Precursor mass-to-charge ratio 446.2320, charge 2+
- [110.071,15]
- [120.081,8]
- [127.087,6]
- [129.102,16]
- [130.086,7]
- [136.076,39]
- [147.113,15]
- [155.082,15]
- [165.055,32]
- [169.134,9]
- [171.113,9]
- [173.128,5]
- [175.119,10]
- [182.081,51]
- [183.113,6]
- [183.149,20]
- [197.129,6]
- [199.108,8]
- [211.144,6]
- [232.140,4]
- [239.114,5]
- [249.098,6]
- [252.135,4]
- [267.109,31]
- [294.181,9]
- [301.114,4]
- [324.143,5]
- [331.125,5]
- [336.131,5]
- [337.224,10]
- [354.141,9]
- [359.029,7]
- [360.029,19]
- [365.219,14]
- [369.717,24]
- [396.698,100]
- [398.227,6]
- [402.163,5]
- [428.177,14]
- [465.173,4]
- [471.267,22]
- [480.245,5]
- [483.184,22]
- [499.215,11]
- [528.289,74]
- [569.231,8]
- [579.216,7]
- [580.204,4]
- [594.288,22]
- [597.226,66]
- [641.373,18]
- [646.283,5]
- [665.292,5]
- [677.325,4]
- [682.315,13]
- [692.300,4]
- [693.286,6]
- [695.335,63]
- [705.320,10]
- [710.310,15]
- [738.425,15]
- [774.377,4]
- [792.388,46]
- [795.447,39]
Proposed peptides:
1) VPTNDAFK (0.99)
PTMs: none
Theoretical neutral mass: 890.4498 Da
Intensity explained: 35%
Cleavages seen: 7 of 7
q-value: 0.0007
From protein: Periostin (POSTN, Q15063)
Location: 535-542
Species: Homo sapiens
Precursor neutral mass: 890.449 Da
Cleavage: one end was not made by the enzyme
Order not shown by the fragments: none
Fragment assignments: F immonium 120.08, y(1)-18 129.10, y(1)-17 130.09, y(1) 147.11, a(2) 169.13, b(2) 197.13, y(2) 294.18, internal-NDA 301.11, internal-TND 331.13, y(3) 365.22, y(7)^2+ 396.70, internal-TNDA 402.16, internal-PTND 428.18, y(4) 480.25, internal-PTNDA 499.22, y(5) 594.29, internal-PTNDAF 646.28, y(6)-18 677.33, y(6) 695.34, y(7)-18 774.38, y(7) 792.39

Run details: The sample is from Homo sapiens. Protease: trypsin. Instrument and fragmentation method: Orbitrap Fusion Lumos, HCD.